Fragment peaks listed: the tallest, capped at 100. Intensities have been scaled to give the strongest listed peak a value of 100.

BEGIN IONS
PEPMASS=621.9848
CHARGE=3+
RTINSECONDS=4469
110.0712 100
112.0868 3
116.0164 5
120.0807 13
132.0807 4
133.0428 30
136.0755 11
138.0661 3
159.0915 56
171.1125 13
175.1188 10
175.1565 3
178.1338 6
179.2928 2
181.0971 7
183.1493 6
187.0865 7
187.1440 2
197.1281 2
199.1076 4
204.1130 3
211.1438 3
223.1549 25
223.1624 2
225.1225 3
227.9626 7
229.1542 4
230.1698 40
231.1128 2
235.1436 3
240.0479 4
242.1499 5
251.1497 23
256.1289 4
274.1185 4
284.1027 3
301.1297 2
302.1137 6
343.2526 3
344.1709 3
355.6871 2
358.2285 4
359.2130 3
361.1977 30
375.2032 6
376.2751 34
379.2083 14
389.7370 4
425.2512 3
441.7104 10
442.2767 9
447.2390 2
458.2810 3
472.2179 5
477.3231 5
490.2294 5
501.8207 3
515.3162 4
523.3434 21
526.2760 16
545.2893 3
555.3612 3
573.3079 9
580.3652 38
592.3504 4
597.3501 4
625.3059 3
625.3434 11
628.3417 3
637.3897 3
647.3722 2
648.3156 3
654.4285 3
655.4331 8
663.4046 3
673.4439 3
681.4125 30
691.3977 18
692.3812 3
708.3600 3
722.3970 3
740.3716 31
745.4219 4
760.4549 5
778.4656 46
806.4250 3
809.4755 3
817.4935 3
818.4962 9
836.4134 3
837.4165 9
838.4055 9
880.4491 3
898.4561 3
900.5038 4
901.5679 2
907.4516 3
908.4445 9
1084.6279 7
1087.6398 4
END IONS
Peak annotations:
110.0712 → immonium H
120.0807 → immonium F
133.0428 → immonium C(cam)
159.0915 → immonium W
171.1125 → internal PT-CO
181.0971 → internal PT-H2O
199.1076 → internal PT
223.1549 → a2
230.1698 → intact tag
242.1499 → internal IQ
251.1497 → b2
256.1289 → internal PTG
274.1185 → internal DW-CO
302.1137 → internal DW
361.1977 → b3-H2O
375.2032 → internal QFV
376.2751 → y1
379.2083 → b3
389.7370 → y5^2+
490.2294 → internal QFVD
523.3434 → y2
526.2760 → b4
580.3652 → y3
597.3501 → a5
625.3434 → b5
663.4046 → y4-H2O
681.4125 → y4
740.3716 → b6
760.4549 → y5-H2O
778.4656 → y5
908.4445 → b7-H2O
Match: HIQFVDWC[Carbamidomethyl]PTGFK[TMT6plex] (very strong)
PTMs: carbamidomethylation on C8 and a TMT 6/10/11-plex tag on K13
Share of listed intensity explained: 68%
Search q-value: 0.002
Observed mass: 1862.933 Da
Residues whose order the peaks leave open: H1-I2, W7-C8

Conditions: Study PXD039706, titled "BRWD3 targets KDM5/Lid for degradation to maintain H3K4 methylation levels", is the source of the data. Sample from Drosophila melanogaster. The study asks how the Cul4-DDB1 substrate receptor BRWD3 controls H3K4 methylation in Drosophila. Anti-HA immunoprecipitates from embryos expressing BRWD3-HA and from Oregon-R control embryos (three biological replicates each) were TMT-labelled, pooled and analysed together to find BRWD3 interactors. Sample conditions: material: embryos; time: 18-24 h after egg laying; extract: anti-HA immunoprecipitation; mixed conditions: BRWD3-HA IP and Oregon-R control IP, 3 replicates each. Enzymatic digestion was performed using trypsin. MS/MS on Orbitrap Fusion, fragmentation by HCD.